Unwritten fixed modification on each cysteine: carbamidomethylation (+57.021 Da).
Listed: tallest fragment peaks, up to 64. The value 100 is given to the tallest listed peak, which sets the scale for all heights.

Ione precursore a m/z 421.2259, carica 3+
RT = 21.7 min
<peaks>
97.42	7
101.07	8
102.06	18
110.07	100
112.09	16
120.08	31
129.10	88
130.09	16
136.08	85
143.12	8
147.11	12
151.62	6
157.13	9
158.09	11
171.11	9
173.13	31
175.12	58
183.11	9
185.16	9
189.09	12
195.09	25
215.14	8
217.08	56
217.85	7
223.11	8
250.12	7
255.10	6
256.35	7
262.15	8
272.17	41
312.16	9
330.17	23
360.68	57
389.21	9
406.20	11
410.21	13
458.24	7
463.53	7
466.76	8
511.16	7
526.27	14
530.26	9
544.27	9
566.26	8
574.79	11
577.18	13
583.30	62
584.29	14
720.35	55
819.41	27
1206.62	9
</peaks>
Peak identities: immonium E at 102.06 | immonium H at 110.07 | immonium R-NH3 at 112.09 | y1-NH3 at 158.09 | a2 at 173.13 | y1 at 175.12 | b2-H2O at 183.11 | int. SE-CO at 189.09 | int. HG at 195.09 | int. SE at 217.08 | b3-H2O at 312.16 | b3 at 330.17 | y6^2 at 360.68 | y3 at 389.21 | y7^2 at 410.21 | y8-NH3^2 at 458.24 | y8^2 at 466.76 | y4 at 526.27 | b10^2 at 544.27 | y10^2 at 574.79 | y5 at 583.30 | y6 at 720.35 | y7 at 819.41
Interpretation: ISELVHGHVDR
Estimated probability: 99%
Alternative assignments: nothing close
Theoretical neutral mass: 1260.6575 Da
Intensity explained: 58%
Order not fixed by the main ion series: S2-E3, V9-D10

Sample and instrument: The digest was prepared with trypsin. Tandem mass spectra were obtained on Q Exactive by means of HCD fragmentation.